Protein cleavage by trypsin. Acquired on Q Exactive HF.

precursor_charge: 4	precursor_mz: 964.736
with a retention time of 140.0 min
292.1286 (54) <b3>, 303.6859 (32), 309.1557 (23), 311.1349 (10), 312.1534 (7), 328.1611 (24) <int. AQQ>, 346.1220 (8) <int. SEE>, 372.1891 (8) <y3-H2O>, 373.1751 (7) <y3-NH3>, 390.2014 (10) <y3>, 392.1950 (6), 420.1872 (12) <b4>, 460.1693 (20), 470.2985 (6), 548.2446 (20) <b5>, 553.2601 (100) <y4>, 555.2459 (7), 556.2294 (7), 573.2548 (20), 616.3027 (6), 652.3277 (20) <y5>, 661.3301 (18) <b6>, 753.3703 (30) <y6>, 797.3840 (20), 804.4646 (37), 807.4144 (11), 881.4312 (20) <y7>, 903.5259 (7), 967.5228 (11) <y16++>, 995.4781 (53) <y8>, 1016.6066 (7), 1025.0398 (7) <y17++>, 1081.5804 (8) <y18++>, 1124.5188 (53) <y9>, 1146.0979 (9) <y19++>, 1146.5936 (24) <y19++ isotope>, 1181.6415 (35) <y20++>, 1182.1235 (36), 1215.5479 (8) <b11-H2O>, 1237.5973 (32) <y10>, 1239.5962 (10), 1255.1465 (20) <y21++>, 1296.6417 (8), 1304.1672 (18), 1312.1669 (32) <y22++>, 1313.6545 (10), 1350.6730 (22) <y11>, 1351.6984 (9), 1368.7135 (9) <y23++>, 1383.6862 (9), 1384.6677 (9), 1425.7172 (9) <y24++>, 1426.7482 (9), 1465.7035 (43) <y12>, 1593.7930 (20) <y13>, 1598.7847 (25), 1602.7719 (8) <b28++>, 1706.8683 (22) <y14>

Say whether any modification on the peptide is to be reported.
No modification to report.

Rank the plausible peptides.
GYAQQLSEENLNFAELDKVIKDLLENQTVYQDK
Certainty: confident

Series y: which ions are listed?
y3, y4, y5, y6, y7, y8, y9, y10, y11, y12, y13, y14, y16, y17, y18, y19, y20, y21, y22, y23 and y24.

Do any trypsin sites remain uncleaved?
The enzyme failed to cut after K18 and K21, giving a count of 2.

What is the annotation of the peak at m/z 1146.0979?
The signal at m/z 1146.0979 is annotated y19++: the last 19 residues (ELDKVIKDLLENQTVYQDK), charge 2+.